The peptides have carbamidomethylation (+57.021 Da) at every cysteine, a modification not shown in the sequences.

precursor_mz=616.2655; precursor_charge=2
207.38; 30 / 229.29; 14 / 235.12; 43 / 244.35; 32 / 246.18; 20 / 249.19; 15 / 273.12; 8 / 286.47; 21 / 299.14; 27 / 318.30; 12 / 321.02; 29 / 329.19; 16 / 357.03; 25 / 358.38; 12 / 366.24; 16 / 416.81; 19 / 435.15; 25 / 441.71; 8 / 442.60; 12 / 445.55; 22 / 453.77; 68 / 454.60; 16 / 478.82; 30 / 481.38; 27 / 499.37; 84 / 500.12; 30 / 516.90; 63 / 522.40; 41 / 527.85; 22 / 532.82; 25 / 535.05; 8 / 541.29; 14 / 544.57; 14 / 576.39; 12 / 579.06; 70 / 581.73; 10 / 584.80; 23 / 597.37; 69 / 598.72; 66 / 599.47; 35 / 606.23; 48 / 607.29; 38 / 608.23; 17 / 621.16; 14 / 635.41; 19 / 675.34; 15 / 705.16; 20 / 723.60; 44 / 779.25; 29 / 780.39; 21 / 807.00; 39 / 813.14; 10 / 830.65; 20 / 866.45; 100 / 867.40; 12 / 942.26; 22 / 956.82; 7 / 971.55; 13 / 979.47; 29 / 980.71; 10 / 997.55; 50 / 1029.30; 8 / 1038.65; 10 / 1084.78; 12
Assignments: 635.41 is y6 | 318.30 is y6 2+ | 779.25 is y8 | 866.45 is y9 | 997.55 is y10 | 499.37 is y10 2+ | 235.12 is b2 | 366.24 is b3 | 597.37 is b6 | 971.55 is b10 | 675.34 is y7-NH3 | 979.47 is y10-H2O | 435.15 is b4-H2O | 522.40 is b5-H2O | 207.38 is a2 | 867.40 is y9 iso1
Rank 1: SFMSSGGSTENK
Confidence: 0.90
Calculated mass: 1230.5187 Da | Intensity explained: 34% | Backbone bonds with an ion: 5 of 11 | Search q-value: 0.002 | Source protein: DUF7721 domain-containing protein (M408DRAFT_331998, A0A0C2X442) | Observed mass: 1230.516 Da | Residues the ladder does not order: S1-F2, S5-G6, G7-E10, N11-K12

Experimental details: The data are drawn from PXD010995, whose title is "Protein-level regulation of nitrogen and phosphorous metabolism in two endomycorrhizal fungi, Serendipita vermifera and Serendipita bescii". The sample is from Serendipita vermifera MAFF 305830. Proteolysis: trypsin. Fragment masses are of low resolution, good to about 0.5 m/z.